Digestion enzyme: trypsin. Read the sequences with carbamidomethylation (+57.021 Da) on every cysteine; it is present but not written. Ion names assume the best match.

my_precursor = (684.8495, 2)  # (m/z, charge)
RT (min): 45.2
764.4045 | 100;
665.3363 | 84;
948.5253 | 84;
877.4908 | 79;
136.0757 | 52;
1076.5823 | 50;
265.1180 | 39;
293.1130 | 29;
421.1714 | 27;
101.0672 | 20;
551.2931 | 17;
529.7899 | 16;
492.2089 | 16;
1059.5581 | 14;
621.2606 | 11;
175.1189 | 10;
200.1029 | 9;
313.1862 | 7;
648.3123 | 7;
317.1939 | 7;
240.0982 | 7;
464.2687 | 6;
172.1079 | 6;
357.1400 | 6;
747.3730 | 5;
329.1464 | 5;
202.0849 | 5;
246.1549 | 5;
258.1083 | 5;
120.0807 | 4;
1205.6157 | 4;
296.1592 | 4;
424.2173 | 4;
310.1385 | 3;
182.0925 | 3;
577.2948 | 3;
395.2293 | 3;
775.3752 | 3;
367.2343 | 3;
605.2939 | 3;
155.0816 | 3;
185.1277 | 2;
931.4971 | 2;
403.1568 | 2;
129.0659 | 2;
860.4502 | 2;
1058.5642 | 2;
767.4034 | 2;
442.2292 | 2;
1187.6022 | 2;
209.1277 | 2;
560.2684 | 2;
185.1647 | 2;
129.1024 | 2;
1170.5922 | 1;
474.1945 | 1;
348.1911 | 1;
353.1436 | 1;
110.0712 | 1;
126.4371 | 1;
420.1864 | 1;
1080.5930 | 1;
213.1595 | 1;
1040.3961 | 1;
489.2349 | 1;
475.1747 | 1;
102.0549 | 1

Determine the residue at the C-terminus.
The residue is arginine (R).

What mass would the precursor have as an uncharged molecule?
Result 1367.684 Da; calc: (m/z − 1.00728) × 2.

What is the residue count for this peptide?
12 residues long.

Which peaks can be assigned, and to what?
y7 764.4045, y6 665.3363, y9 948.5253, y8 877.4908, imm Y 136.0757, y10 1076.5823, a2 265.1180, b2 293.1130, b3 421.1714, y5 551.2931, y10-H2O²⁺ 529.7899, b4 492.2089, y10-NH3 1059.5581, y1 175.1189, int(QA) 200.1029, int(QAL) 313.1862, y6-NH3 648.3123, y3 317.1939, int(EQ-H2O) 240.0982, int(QA-CO) 172.1079, y7-NH3 747.3730, int(EQA) 329.1464, y2 246.1549, int(EQ) 258.1083, imm F 120.0807, y11 1205.6157, a5 577.2948, b5 605.2939, int(AL) 185.1277, y9-NH3 931.4971, b3-H2O 403.1568, y10-H2O 1058.5642, int(EQAL) 442.2292, int(LV-CO) 185.1647, b4-H2O 474.1945, int(NSFA) 420.1864, int(LV) 213.1595, imm E 102.0549

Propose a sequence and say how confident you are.
YEQALVNSFAAR
How sure: 99%